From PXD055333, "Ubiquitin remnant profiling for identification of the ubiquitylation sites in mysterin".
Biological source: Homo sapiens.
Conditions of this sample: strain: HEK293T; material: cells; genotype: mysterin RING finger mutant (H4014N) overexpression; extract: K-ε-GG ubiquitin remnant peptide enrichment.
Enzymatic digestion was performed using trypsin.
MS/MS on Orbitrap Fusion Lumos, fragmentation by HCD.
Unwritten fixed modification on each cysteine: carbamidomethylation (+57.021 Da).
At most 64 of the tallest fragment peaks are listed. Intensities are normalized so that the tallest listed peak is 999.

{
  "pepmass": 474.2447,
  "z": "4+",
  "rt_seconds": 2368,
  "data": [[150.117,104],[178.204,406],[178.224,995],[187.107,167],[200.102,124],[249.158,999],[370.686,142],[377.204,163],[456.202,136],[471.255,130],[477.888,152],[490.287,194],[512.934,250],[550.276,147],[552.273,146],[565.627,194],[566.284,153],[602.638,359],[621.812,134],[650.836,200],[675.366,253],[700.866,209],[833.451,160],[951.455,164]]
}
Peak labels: 951.46 is y7 | 650.84 is y10^2 +LVH | 512.93 is y12^3 +HV | 565.63 is y14^3 +GT | 200.10 is b2 +AQ | 552.27 is b10^2
Interpretation: AQGTHVLVHCK(gg)MGVSR
Probability: 90%
Other candidates: none in contention
Modifications: a diglycine remnant of ubiquitin on K11 | Formula: C78H132N28O23S2 | Calculated monoisotopic mass: 1892.9462 Da | Precursor mass error: +1.9 ppm | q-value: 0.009 | Organism: Homo sapiens